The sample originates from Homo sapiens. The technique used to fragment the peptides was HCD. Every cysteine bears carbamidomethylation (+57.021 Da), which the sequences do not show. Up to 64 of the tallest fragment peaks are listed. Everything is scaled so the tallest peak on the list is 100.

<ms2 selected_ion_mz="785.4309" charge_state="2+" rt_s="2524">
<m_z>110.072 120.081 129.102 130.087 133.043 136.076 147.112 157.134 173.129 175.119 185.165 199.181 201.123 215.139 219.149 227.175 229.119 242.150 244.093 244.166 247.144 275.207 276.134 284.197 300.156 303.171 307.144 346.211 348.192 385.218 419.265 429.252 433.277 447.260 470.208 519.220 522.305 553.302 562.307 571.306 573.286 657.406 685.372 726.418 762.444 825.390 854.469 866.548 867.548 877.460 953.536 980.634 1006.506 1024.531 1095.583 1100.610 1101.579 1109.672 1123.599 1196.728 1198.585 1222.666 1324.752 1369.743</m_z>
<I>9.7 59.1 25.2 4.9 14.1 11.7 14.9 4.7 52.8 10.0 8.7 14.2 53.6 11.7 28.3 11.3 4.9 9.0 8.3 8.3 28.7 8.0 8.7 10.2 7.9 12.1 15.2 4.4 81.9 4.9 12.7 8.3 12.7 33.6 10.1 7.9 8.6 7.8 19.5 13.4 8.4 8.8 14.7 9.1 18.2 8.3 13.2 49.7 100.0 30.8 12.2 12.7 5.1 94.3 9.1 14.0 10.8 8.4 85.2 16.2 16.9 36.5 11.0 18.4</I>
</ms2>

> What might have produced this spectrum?
SIFVVFDSIESAKK
Assignment confidence: 0.99
Other candidates: none found

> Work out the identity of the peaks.
1024.531 = y9, 1123.599 = y10, 348.192 = b3, 120.081 = imm(F), 201.123 = b2, 173.129 = a2, 1222.666 = y11, 447.260 = b4, 877.460 = y8, 247.144 = int. FV, 219.149 = int. FV-CO, 129.102 = y1-H2O, 562.307 = y10++, 1369.743 = y12, 147.112 = y1, 685.372 = y12++, 433.277 = y4, 419.265 = a4, 429.252 = b4-H2O, 275.207 = y2, 553.302 = y10-H2O++, 130.087 = y1-NH3, 346.211 = int. FVV

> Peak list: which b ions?
b2, b3 and b4.